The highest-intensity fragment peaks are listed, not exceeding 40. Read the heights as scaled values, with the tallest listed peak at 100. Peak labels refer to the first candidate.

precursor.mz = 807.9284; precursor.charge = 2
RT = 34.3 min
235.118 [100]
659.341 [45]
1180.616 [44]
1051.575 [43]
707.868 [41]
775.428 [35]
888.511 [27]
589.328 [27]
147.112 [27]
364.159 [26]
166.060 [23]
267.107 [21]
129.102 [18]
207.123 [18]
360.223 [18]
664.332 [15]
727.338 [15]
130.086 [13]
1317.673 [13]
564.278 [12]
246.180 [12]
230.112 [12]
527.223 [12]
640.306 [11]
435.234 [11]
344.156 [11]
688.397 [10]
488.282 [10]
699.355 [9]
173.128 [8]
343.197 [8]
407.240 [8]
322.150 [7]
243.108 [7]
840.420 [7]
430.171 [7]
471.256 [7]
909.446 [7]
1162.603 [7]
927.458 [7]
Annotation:
129.102 → y1-H2O
130.086 → y1-NH3
147.112 → y1
173.128 → a2
207.123 → internal PH-CO
230.112 → internal TQ
235.118 → internal PH
243.108 → internal QN
246.180 → y2
267.107 → internal HE
322.150 → internal SPH
343.197 → y3-NH3
344.156 → internal TQN
360.223 → y3
364.159 → internal PHE
407.240 → a4
430.171 → internal HEY
435.234 → b4
471.256 → y4-NH3
488.282 → y4
527.223 → internal PHEY
564.278 → b5
589.328 → y5
640.306 → internal PHEYL
659.341 → y11(2+)
688.397 → y6
699.355 → y12-NH3(2+)
707.868 → y12(2+)
727.338 → b6
775.428 → y7
840.420 → b7
888.511 → y8
909.446 → b8-H2O
927.458 → b8
1051.575 → y9
1162.603 → y10-H2O
1180.616 → y10
1317.673 → y11
Rank 1: ISPHEYLSVTQNVK
P(correct): 99%
Mods: none | Monoisotopic mass: 1613.8413 Da | Species: Phaeodactylum tricornutum | Precursor neutral mass: 1613.842 Da | Stretches of unproven order: I1-S2

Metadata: The biological material was derived from Phaeodactylum tricornutum. The digestion used trypsin. MS instrument: Q Exactive Plus.